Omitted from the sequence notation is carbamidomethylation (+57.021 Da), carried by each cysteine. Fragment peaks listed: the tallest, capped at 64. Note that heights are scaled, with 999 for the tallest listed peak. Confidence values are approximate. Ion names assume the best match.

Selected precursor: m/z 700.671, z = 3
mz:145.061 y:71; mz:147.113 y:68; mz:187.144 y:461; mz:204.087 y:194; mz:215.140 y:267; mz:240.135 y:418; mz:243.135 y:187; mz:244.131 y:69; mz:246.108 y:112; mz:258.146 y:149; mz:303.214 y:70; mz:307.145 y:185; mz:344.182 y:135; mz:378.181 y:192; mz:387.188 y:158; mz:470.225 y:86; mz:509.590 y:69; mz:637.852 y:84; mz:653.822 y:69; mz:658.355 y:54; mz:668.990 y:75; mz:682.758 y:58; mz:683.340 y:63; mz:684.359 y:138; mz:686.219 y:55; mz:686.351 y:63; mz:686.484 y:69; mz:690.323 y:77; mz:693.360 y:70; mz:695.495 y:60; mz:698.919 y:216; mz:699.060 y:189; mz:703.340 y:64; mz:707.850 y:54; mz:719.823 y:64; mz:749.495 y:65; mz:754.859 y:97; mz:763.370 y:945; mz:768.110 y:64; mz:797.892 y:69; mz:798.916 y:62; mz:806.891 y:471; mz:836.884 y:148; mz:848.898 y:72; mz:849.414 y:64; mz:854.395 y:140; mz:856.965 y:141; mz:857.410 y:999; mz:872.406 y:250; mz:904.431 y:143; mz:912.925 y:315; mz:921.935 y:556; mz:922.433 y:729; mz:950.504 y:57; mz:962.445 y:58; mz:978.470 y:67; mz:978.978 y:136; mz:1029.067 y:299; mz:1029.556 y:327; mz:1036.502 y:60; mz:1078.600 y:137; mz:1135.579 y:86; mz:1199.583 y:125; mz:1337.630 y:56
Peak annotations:
mz,ion
145.061,b1
147.113,y1
215.140,int IE-CO
240.135,b2-H2O
243.135,int IE
258.146,b2
307.145,y2
344.182,int IET
378.181,y3
387.188,b3
470.225,b4-H2O
754.859,y13-NH3++
763.370,y13++
806.891,y14++
848.898,y15-NH3++
854.395,y7
857.410,y15++
912.925,y16-H2O++
921.935,y16++
922.433,y16++ 13C
978.470,y17++
978.978,y17++ 13C
Suggested sequence: [+43.0058]-TIETSPSLSRMPNQHACK (0.99)
Modifications: carbamylation on the N-terminus | Elemental formula: C85H142N28O30S2 | Share of listed intensity explained: 58% | Bonds covered: 9 of 17 | Protein: Fanconi anemia group I protein (FANCI, Q9NVI1) | Neutral mass: 2098.991 Da

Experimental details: The origin of the sample is Homo sapiens. Experimental condition: strain: U2OS; treatment: hydroxyurea; time: 24 h; extract: His10-SUMO-2 conjugate purification (denaturing). Proteolysis: trypsin. Fragmentation | HCD.